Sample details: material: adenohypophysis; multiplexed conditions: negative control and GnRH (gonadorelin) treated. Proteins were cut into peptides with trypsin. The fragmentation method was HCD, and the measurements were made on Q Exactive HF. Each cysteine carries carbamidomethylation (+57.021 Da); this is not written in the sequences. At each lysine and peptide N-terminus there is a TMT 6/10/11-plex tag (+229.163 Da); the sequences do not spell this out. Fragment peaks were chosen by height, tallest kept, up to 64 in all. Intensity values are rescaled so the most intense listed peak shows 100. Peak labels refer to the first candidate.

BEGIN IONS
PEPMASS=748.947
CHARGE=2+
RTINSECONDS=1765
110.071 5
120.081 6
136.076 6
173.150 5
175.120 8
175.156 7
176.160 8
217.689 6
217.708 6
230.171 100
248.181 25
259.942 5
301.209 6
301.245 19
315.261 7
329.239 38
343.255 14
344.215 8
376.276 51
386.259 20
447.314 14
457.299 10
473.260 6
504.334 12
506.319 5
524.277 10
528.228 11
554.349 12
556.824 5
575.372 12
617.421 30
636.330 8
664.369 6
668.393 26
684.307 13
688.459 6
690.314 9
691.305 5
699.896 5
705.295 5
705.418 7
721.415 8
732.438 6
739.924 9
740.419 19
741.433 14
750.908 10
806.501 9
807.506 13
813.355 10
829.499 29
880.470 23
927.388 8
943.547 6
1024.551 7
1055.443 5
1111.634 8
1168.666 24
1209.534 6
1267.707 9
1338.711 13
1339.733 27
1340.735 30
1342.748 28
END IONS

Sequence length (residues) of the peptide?
Length: 10 residues.

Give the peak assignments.
230.171: tag ion
301.245: a1
329.239: b1
376.276: y1
386.259: b2
504.334: y2
554.349: b4
617.421: y3
668.393: b5
732.438: y4
829.499: y5
880.470: b7
943.547: y6
1111.634: y8
1168.666: y9

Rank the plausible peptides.
VGPANPN(deam)LQK 0.99

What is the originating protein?
Carbonic anhydrase 1 (Ca1, B0BNN3), residues 151 to 160.

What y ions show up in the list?
y1, y2, y3, y4, y5, y6, y8 and y9.

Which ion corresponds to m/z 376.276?
The ion y1 accounts for m/z 376.276: the last residue (K), charge 1+.

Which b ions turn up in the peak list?
b1, b2, b4, b5 and b7.